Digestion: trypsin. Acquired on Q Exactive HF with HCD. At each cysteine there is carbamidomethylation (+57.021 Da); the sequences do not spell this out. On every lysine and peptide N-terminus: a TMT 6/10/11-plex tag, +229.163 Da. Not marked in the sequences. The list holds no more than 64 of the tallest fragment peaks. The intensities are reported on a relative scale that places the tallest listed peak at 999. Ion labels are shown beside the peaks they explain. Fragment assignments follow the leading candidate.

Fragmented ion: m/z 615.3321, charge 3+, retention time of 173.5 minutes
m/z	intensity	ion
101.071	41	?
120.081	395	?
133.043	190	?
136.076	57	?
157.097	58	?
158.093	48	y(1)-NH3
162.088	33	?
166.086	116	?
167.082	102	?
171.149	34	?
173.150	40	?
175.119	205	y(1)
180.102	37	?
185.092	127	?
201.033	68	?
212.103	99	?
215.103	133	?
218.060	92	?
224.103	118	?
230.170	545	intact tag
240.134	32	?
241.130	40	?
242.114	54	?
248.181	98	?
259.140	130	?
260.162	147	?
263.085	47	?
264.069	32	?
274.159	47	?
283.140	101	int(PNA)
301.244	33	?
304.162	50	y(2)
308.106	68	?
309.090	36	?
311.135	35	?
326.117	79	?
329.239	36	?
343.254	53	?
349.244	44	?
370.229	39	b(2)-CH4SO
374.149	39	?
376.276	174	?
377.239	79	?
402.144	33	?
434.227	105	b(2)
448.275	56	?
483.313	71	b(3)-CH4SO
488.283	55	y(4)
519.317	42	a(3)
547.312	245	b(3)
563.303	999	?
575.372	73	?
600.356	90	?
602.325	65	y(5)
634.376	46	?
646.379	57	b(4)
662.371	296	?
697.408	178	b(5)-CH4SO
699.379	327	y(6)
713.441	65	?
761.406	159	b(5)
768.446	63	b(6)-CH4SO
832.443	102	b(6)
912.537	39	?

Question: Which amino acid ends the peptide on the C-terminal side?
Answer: Arginine (R)

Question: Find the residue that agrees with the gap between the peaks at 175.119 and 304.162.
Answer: Spacing 129.043 -> glutamate (E), residue mass 129.043.

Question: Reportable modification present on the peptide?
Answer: Yes, as follows: oxidation on M1.

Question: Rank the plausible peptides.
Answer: M(ox)GLVDAVVDPNALER - near certain
Likely interfering peptide: VVGDLAQLM(ox)VAQK/3 at m/z 616.04, with y(1) at 376.276 | y(3) at 575.372 | b(4) at 600.356 | b(5) at 713.441 | b(7) at 912.537